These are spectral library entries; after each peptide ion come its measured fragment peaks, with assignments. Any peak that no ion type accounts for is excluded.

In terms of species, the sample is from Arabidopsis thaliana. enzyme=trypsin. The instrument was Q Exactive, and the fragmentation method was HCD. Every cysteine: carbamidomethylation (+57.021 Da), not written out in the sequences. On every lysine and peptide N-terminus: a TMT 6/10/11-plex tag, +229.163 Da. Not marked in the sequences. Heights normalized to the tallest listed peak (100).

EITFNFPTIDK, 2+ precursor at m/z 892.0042
230.1700;68 <intact tag>
262.1174;3 <int(FN)>
331.2173;21 <a1>
359.2121;74 <b1>
363.1657;2 <int(TFN)>
376.2751;94 <y1>
427.2191;5 <int(PTID)>
444.3017;17 <a2>
472.2964;46 <b2>
491.3029;28 <y2>
510.2330;2 <int(TFNF)>
545.3497;6 <a3>
555.3341;7 <b3-H2O>
573.3442;48 <b3>
604.3868;14 <y3>
692.4194;12 <a4>
702.4014;8 <b4-H2O>
705.4343;7 <y4>
720.4130;28 <b4>
784.4786;4 <y5-H2O>
802.4875;100 <y5>
806.4612;11 <a5>
834.4559;71 <b5>
883.0007;12 <parent-H2O++>
883.4964;28 <parent-NH3++>
949.5559;25 <y6>
953.5295;20 <a6>
981.5240;40 <b6>
1046.5775;3 <y7-NH3>
1063.5981;16 <y7>
1179.6266;4 <b8>
1210.6696;10 <y8>
1292.7189;2 <b9>
1293.7040;2 <y9-H2O>
1311.7150;11 <y9>
1407.7385;5 <b10>
1424.7955;3 <y10>
Confidence: 99%

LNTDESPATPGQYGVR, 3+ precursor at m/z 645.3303
141.1021;7 <int(PA-CO)>
155.0801;2 <int(PG)>
169.0969;16 <int(PA)>
173.0905;3 <int(AT)>
175.1188;10 <y1>
230.1698;10 <intact tag>
270.1441;9 <int(PAT)>
283.1389;6 <int(PGQ)>
315.2582;3 <a1>
331.2074;5 <y3>
343.2523;7 <b1>
388.7055;15 <y7++>
430.2253;5 <y8-H2O++>
457.2962;10 <b2>
494.2699;8 <y4>
558.3467;10 <b3>
605.3083;3 <y5-NH3>
622.3293;6 <y5>
673.3710;41 <b4>
679.3510;22 <y6>
759.3826;6 <y7-NH3>
774.4176;9 <a5>
776.4041;100 <y7>
802.4131;41 <b5>
859.4485;5 <y8-H2O>
861.4501;14 <a6>
871.4348;25 <b6-H2O>
877.4525;20 <y8>
889.4456;49 <b6>
930.4750;5 <y9-H2O>
948.4921;13 <y9>
1027.5251;6 <y10-H2O>
1029.5348;5 <a8>
1045.5417;15 <y10>
1057.5300;7 <b8>
1114.5710;3 <y11-H2O>
1158.5891;3 <b9>
Confidence: 99%